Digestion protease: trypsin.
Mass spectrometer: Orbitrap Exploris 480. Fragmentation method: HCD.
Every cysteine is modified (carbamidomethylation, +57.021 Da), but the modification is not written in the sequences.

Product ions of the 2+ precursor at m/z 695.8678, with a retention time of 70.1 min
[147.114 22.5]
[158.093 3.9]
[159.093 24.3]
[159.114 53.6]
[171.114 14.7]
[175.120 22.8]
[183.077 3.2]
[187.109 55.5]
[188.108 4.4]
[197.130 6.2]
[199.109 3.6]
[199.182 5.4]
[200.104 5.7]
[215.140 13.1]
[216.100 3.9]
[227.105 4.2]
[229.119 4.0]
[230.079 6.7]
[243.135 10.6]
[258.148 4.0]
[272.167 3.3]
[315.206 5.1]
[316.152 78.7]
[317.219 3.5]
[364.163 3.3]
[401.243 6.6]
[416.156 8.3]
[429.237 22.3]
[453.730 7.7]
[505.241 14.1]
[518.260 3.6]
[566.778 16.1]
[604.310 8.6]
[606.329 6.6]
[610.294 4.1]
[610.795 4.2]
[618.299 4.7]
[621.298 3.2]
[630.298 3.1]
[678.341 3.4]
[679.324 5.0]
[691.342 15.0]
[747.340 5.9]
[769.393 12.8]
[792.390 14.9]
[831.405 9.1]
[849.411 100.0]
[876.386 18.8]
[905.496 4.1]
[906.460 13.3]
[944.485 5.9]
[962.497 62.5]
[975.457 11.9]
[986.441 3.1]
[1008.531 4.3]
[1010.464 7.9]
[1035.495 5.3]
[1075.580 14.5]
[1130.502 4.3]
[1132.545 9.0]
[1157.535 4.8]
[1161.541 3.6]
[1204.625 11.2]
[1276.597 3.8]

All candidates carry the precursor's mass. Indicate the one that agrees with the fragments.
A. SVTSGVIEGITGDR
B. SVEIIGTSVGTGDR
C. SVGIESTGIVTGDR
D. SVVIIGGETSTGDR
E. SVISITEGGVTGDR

B, namely SVEIIGTSVGTGDR.

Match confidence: 99%
Peaks accounted for:
158.093	y1-NH3
159.114	a2
171.114	IG internal
175.120	y1
187.109	b2
215.140	EI-CO internal
216.100	GTG internal
229.119	VE internal
243.135	EI internal
258.148	VGT internal
316.152	b3
401.243	a4
429.237	b4
505.241	y5
604.310	y6
691.342	y7
792.390	y8
831.405	y9-H2O
849.411	y9
944.485	y10-H2O
962.497	y10
1075.580	y11
1204.625	y12